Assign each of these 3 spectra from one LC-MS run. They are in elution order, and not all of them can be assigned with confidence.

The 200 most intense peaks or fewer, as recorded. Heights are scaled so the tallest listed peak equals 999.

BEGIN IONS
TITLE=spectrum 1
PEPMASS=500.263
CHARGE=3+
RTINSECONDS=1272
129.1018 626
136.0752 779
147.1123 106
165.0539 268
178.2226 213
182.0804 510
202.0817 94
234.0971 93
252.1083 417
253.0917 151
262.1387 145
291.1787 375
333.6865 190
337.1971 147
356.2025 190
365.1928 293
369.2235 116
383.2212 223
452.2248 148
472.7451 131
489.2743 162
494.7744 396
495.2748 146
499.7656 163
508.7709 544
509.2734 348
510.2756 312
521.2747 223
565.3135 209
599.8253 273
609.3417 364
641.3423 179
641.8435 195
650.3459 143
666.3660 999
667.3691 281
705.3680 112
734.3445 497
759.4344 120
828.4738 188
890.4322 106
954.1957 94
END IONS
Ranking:
* VYRASQQGTFSVR | 0.50
Fragment assignments:
- 136.0752: immonium Y
- 333.6865: y6(2+)
- 609.3417: y5
- 666.3660: y6
- 667.3691: y6 iso1
- 705.3680: b6

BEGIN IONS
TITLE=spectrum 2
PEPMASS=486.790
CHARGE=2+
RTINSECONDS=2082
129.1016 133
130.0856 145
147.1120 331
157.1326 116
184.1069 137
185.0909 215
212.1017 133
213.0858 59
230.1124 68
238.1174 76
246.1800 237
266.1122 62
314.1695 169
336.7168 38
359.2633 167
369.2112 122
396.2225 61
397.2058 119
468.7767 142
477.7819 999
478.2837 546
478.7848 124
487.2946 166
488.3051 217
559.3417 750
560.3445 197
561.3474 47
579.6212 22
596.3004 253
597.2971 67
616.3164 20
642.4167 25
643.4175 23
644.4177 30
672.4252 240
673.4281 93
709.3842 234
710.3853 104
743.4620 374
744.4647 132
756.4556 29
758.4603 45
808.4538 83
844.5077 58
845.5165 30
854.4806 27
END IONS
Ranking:
* VNSLAELVK | 0.85
Fragment assignments:
- 129.1016: y1-H2O
- 130.0856: y1-NH3
- 147.1120: y1
- 246.1800: y2
- 314.1695: int. LAE
- 336.7168: y6(2+)
- 359.2633: y3
- 396.2225: b4-H2O
- 397.2058: b4-NH3
- 477.7819: parent-H2O(2+)
- 478.2837: parent-H2O(2+) iso1
- 478.7848: parent-H2O(2+) iso2
- 559.3417: y5
- 560.3445: y5 iso1
- 561.3474: y5 iso2
- 596.3004: b6-H2O
- 672.4252: y6
- 673.4281: y6 iso1
- 709.3842: b7-H2O
- 710.3853: b7-H2O iso1
- 808.4538: b8-H2O

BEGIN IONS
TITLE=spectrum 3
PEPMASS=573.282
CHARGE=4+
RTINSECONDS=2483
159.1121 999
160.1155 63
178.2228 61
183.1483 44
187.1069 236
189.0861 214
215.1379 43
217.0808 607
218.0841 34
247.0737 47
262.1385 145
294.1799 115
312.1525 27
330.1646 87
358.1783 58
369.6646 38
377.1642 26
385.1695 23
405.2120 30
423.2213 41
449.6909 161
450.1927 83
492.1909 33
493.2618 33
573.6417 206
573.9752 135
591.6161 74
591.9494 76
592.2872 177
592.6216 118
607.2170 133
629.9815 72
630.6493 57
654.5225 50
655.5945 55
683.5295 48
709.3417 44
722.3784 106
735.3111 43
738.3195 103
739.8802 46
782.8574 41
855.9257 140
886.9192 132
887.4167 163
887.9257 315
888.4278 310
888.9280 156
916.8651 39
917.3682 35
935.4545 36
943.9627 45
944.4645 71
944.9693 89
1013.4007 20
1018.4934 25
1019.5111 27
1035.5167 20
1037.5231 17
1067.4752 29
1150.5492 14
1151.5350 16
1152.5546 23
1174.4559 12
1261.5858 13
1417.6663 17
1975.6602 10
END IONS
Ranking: not identified

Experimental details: Peptides were generated by digestion with trypsin. Peptides were fragmented with HCD and the spectra were recorded on Orbitrap Fusion Lumos.